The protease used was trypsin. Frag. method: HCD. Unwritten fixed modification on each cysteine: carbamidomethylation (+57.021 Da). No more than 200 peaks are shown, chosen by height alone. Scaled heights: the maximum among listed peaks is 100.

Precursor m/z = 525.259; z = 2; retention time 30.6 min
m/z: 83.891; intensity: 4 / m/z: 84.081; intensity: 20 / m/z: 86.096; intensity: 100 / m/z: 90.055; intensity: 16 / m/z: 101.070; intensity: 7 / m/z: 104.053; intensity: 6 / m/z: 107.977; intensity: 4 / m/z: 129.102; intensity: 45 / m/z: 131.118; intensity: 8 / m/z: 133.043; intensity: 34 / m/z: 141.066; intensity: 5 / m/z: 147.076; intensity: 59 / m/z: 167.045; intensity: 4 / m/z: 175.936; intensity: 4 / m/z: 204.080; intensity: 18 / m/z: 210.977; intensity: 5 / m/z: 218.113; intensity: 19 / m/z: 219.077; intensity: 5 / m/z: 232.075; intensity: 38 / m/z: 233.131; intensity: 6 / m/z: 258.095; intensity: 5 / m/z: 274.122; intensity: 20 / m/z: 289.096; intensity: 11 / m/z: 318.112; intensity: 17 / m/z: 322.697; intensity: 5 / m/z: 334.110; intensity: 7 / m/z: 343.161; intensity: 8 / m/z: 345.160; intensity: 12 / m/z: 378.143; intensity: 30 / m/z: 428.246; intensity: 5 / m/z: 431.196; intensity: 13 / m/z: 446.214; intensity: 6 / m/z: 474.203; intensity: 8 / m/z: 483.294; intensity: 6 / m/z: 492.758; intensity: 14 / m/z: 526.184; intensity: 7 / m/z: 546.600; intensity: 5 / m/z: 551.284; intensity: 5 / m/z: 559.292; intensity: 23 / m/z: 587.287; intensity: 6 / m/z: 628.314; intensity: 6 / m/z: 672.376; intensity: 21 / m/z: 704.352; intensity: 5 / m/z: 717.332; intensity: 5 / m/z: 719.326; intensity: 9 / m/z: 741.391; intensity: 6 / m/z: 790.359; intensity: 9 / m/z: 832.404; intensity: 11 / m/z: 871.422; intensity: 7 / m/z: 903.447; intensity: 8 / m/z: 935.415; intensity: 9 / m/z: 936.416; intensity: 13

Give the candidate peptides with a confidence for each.
IKDAMICAGA - 99%

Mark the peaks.
84.081	imm K-NH3
86.096	imm L/I
90.055	y1
104.053	imm M
133.043	imm C(cam)
147.076	y2
204.080	internal CA-CO
218.113	y3
232.075	internal CA
274.122	internal IC
289.096	internal CAG
318.112	internal DAM
345.160	internal ICA
378.143	y4
428.246	b4
431.196	internal DAMI
559.292	b5
672.376	b6
832.404	b7
903.447	b8
936.416	y9

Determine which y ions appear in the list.
y1, y2, y3, y4 and y9.

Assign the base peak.
You are looking at imm L/I at m/z 86.096, which corresponds to the immonium ion of leucine or isoleucine.

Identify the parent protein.
Chymotrypsinogen A (P00766, Bos taurus), residues 176 to 185 (other genes whose proteins hold it: 1).

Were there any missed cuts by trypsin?
Yes, 1: after K2.